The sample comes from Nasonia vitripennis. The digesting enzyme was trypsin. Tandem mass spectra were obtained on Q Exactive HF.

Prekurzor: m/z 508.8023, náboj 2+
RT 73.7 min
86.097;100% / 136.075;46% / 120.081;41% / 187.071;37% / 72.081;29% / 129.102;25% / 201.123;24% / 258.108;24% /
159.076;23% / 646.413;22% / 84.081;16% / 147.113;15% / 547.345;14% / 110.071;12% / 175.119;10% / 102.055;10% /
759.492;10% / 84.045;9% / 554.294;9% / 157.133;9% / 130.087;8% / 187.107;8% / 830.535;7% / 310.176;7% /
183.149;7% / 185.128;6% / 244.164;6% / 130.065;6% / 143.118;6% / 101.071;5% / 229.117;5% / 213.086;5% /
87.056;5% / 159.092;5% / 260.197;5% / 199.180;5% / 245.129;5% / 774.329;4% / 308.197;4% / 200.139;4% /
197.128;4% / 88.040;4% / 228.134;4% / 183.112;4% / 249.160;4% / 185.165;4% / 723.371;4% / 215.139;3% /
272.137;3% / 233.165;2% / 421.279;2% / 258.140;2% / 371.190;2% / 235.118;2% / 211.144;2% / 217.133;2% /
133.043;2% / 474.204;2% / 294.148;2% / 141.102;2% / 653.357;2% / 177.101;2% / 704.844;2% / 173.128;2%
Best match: DAALVSSLLK
How sure: high
Elemental formula: C45H81N11O15; Calculated mass: 1015.5914 Da; Precursor mass error: -1.3 ppm; Share of listed intensity explained: 60%; Bond coverage: 6 of 9; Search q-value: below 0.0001; Order taken from the database: D1-A2, S6-L8
Peak annotations: 86.097 (Imm-L/I), 187.071 (b2), 72.081 (Imm-V), 129.102 (y1-H2O), 201.123 (int SL), 258.108 (b3), 159.076 (a2), 646.413 (y6), 84.081 (Imm-K-NH3), 147.113 (y1), 547.345 (y5), 759.492 (y7), 157.133 (int AL-CO), 130.087 (y1-NH3), 187.107 (int VS), 830.535 (y8), 185.128 (int AL), 260.197 (y2), 88.040 (a1), 183.112 (int SL-H2O), 371.190 (b4), 173.128 (int SL-CO)